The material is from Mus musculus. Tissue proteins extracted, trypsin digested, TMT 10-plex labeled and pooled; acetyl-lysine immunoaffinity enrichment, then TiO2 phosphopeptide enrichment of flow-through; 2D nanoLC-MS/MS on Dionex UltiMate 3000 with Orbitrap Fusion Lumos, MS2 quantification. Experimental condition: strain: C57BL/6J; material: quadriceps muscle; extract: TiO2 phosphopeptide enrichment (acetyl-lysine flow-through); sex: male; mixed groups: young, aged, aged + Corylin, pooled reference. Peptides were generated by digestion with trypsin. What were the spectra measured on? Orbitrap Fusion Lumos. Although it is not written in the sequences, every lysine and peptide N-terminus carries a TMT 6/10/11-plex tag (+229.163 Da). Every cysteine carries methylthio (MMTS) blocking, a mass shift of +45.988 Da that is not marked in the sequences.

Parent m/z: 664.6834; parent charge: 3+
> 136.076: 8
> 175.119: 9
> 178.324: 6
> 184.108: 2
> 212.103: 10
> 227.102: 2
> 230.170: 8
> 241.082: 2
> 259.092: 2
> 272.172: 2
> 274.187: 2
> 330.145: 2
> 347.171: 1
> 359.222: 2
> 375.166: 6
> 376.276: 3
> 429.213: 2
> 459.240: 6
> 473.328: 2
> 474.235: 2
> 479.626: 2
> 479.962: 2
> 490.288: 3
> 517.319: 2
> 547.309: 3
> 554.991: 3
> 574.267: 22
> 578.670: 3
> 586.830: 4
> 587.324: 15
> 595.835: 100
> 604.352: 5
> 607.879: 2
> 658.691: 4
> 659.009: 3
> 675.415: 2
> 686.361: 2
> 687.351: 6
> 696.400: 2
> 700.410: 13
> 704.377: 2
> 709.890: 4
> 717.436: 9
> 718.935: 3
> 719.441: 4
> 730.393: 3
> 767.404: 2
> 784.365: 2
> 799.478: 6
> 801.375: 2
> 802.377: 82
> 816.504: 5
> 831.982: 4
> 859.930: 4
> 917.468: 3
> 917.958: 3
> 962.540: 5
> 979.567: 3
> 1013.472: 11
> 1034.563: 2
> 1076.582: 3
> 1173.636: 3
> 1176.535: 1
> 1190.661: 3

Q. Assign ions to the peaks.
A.
| m/z | ion |
|---|---|
| 595.835 | y10++ |
| 802.377 | b6 |
| 574.267 | b4 |
| 587.324 | y5-NH3 |
| 700.410 | y6-NH3 |
| 1013.472 | b8 |
| 212.103 | internal PN |
| 717.436 | y6 |
| 175.119 | y1 |
| 136.076 | Y immonium |
| 230.170 | cleaved tag |
| 687.351 | b5 |
| 459.240 | b3 |
| 799.478 | y7-NH3 |
| 375.166 | internal PNY |
| 816.504 | y7 |
| 604.352 | y5 |
| 962.540 | y8-NH3 |
| 709.890 | y12++ |
| 859.930 | b14++ |
| 586.830 | y10-H2O++ |
| 490.288 | y8++ |
| 979.567 | y8 |
| 659.009 | parent-NH3+++ |
| 1076.582 | y9-NH3 |
| 547.309 | y9++ |
| 1173.636 | y10-NH3 |
| 1190.661 | y10 |
| 767.404 | y13++ |
| 517.319 | y4 |
| 474.235 | internal PNYV |
| 274.187 | y2 |
| 184.108 | internal PN-CO |
| 784.365 | b6-H2O |
| 359.222 | y6++ |
| 1176.535 | b9 |

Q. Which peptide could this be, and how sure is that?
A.
1. GGDDLDPNYVLSSRVR | confident